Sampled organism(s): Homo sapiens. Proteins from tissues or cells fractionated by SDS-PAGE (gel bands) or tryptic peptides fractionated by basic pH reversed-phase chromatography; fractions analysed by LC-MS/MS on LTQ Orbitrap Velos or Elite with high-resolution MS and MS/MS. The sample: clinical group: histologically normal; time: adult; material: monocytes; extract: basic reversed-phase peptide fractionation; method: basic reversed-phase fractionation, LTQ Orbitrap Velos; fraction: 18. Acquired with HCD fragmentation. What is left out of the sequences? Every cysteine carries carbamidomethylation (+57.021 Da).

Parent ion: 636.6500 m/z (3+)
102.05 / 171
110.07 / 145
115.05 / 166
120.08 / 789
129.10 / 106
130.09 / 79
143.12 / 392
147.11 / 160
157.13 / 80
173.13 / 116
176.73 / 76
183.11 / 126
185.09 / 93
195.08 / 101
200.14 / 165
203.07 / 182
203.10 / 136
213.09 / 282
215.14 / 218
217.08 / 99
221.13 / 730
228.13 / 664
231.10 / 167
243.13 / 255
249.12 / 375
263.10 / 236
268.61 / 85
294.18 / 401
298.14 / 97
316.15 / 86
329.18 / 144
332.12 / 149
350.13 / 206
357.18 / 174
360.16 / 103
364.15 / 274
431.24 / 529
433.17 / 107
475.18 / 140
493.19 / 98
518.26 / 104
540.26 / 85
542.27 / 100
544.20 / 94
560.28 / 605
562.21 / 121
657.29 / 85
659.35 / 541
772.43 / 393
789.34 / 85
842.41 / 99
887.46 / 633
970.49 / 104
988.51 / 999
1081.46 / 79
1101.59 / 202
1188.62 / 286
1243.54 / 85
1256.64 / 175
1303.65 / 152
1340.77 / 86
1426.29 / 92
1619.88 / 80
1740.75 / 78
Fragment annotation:
ion	m/z
imm(E)	102.05
imm(H)	110.07
b2	115.05
imm(F)	120.08
y1-H2O	129.10
y1-NH3	130.09
y1	147.11
a3	200.14
int DS	203.07
int ET-CO	203.10
int ET-H2O	213.09
int LT	215.14
int TD	217.08
int TF-CO	221.13
b3	228.13
int ET	231.10
int LE	243.13
int TF	249.12
int FD	263.10
y2	294.18
int DSL-H2O	298.14
int DSL	316.15
a4	329.18
int FDS-H2O	332.12
int FDS	350.13
b4	357.18
int TFD	364.15
y3	431.24
int ETFD	493.19
y4-H2O	542.27
y4	560.28
y5	659.35
y6	772.43
b8-H2O	789.34
y7	887.46
y8-H2O	970.49
y8	988.51
y9	1101.59
y10	1188.62
y11	1303.65
Potential peptides:
#1 GGLETFDSLTDLVEHFK 99%
Chemical formula: C86H130N20O29; Theoretical neutral mass: 1906.9313 Da; Mass error: -1.6 ppm; Explained intensity: 81%; Backbone bonds with an ion: 14 of 16; From protein: Tyrosine-protein phosphatase non-receptor type 6 (PTPN6, P29350); Residues: 179-195; Species: Homo sapiens; Measured neutral mass: 1906.928 Da; Residues the ladder does not order: T5-F6